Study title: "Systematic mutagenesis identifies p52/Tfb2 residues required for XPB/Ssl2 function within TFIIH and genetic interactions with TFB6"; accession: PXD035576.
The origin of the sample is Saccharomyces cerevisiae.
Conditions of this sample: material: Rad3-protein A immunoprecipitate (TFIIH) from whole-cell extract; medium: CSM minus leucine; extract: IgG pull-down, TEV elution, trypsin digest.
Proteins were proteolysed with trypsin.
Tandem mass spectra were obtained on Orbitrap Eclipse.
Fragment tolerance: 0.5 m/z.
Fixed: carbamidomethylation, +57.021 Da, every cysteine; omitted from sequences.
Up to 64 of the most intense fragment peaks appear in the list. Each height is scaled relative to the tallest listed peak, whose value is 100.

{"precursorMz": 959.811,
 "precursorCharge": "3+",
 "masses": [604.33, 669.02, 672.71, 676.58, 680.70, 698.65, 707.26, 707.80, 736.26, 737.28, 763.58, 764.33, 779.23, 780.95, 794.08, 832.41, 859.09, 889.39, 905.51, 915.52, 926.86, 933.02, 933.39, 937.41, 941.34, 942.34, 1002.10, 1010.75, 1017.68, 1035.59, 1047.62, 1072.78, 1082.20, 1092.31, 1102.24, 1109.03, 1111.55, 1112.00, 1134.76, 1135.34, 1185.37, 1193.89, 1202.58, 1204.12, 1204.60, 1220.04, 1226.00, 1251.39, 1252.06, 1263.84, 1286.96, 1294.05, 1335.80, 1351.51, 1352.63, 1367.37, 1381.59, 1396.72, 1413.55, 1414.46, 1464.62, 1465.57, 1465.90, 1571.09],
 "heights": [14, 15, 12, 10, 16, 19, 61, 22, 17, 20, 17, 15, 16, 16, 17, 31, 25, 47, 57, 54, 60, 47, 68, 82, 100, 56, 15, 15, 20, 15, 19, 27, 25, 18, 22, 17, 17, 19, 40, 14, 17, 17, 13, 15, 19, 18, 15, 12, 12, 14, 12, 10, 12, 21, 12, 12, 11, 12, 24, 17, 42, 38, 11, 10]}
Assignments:
y5 604.33
y8 +GFE 937.41
y10 +FT 1185.37
y12 +PM 1413.55
y12^2 707.26
y13^2 +L 764.33
y20^2 1202.58
b5 736.26
b9 1204.60
b10 +F 1351.51
b11 +L 1464.62
b10 M+1 1352.63
y12 M+1 1414.46
b11 M+1 1465.57
Peptide call: FYYYVIQNLFLPMFTGFETENIK 0.90
Elemental formula: C141H197N27O36S; Monoisotopic mass: 2876.4135 Da; Matched intensity: 25%; Bond coverage: 8 of 22; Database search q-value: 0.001; Protein: Probable thioesterase YBR096W (YBR096W, P38256); Taxon: Saccharomyces cerevisiae; Neutral mass: 2876.411 Da